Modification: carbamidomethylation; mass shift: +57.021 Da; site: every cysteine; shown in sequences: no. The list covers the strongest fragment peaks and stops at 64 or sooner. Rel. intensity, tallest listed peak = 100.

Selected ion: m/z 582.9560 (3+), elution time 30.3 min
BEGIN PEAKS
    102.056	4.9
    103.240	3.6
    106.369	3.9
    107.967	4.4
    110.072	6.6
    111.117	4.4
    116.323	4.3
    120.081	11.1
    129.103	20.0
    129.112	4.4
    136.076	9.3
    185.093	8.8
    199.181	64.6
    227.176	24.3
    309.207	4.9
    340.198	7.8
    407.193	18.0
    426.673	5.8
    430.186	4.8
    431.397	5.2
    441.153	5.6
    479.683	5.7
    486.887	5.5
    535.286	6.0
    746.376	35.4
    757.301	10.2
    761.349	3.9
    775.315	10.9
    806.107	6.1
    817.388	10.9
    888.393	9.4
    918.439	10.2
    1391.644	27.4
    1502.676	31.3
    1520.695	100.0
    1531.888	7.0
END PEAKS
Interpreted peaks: y4 407.19, y5 535.29, y7 746.38, y9 918.44, y13 1391.64, y14 1520.70, y15(2+) 817.39, b2 227.18, y14-18 1502.68, a2 199.18, internal-PS 185.09, internal-PNK 340.20, imm E 102.06, imm F 120.08
Possible peptides:
* ILESEEKGDPNKPSGF 90%
PTMs: none
Mass error: -0.6 ppm
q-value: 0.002
Order not shown by the fragments: S4-K7, G8-D9, P10-N11, P13-F16

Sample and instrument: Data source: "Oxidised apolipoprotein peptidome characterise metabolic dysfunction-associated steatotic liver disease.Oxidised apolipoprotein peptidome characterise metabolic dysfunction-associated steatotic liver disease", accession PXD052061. The sample originates from Homo sapiens. Conditions of this sample: material: serum. Digestion: none; peptides measured without protease treatment. Analysis was carried out on Q Exactive.